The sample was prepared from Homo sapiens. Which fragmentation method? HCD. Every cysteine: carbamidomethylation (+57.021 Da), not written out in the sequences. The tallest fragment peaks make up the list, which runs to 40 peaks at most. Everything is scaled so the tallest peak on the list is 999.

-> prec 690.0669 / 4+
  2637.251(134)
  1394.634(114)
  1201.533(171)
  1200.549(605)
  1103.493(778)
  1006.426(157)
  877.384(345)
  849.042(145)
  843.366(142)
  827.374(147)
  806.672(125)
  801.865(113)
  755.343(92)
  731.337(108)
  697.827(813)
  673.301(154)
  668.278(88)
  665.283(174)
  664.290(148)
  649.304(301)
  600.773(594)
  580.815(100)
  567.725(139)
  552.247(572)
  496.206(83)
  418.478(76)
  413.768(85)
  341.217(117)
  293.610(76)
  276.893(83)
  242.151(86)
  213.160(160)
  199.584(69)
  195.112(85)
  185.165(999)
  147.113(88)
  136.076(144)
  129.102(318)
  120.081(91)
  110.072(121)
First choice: [+42.0106]-IQWCTHHKDDPPPPEDDENKEK (90%)
Molecular formula: C118H173N33O42S; Matched intensity: 57%; Source protein: S-phase kinase-associated protein 1 (SKP1, P63208); Location: 59-80; Protein's organism: Homo sapiens; Stretches of unproven order: I1-D9, D16-E21
Ions assigned: 697.827: y12++, 1103.493: y9, 1200.549: y10, 600.773: y10++, 552.247: y9++, 877.384: y7, 129.102: y1-H2O, 649.304: y11++, 1006.426: y8, 673.301: b10-H2O++, 110.072: imm. H, 1394.634: y12, 755.343: y13++, 147.113: y1, 195.112: int. PP